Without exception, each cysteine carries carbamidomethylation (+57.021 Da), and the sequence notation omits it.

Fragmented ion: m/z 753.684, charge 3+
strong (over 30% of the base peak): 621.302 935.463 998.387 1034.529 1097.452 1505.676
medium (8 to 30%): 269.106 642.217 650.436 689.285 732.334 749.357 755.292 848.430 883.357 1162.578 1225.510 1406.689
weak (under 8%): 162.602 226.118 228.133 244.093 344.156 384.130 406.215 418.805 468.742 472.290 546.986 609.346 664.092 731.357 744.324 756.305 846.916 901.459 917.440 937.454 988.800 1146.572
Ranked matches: {"MHDEEIQDVQVSVQSQQMK": "almost certain"}
Chemical formula: C92H151N27O35S2
Monoisotopic mass: 2258.0307 Da
Share of listed intensity explained: 74%
Cleavages seen: 13 of 18
Observed mass: 2258.030 Da
Residues whose order the peaks leave open: M1-H2, S15-Q16, Q17-K19
Explained peaks:
m/z 228.133: internal-VQ
m/z 244.093: internal-QD
m/z 269.106: b2
m/z 344.156: internal-QSQ
m/z 384.130: b3
m/z 406.215: y3
m/z 621.302: y5
m/z 642.217: b5
m/z 731.357: y6-H2O
m/z 732.334: y6-NH3
m/z 749.357: y6
m/z 755.292: b6
m/z 848.430: y7
m/z 883.357: b7
m/z 917.440: y8-H2O
m/z 935.463: y8
m/z 998.387: b8
m/z 1034.529: y9
m/z 1097.452: b9
m/z 1162.578: y10
m/z 1225.510: b10

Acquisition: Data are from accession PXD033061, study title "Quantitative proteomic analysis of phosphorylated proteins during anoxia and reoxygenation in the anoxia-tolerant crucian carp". Species sampled: Carassius carassius. Conditions of this sample: material: brain; extract: phosphopeptides (TiO2 enrichment). Proteins were cut into peptides with trypsin. Run on Q Exactive.